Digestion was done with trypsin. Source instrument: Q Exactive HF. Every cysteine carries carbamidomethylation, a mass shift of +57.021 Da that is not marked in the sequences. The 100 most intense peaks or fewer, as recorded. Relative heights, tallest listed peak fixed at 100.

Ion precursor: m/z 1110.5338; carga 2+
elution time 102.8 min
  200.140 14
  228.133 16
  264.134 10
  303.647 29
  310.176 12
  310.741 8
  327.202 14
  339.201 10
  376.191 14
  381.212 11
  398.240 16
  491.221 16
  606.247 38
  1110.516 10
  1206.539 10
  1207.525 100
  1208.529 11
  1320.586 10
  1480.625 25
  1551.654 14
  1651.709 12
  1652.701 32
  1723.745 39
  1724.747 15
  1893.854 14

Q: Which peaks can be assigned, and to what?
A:
376.191 → y3 +SNR
491.221 → y4 +D
606.247 → y5 +D
1207.525 → y10
1320.586 → y11 +I
1480.625 → y12 +C
1551.654 → y13 +A
1652.701 → y14 +T
1723.745 → y15 +A
1893.854 → y17 +AV
228.133 → b2 +QV
327.202 → b3 +V
398.240 → b4 +A
310.176 → b3-NH3
381.212 → b4-NH3
200.140 → a2
1208.529 → y10+i
1724.747 → y15+i

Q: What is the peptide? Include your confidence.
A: QVVAVATACIPFLEN[Deamidated]DDSNR 0.98

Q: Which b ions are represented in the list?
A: b2, b3 and b4.

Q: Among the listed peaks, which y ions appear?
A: y3, y4, y5, y10, y11, y12, y13, y14, y15 and y17.

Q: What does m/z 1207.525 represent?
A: That peak, m/z 1207.525, is y10: the last 10 residues (PFLENDDSNR), charge 1+.

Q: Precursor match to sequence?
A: The calculated m/z comes out at 1110.5337, for an error of +0.1 ppm.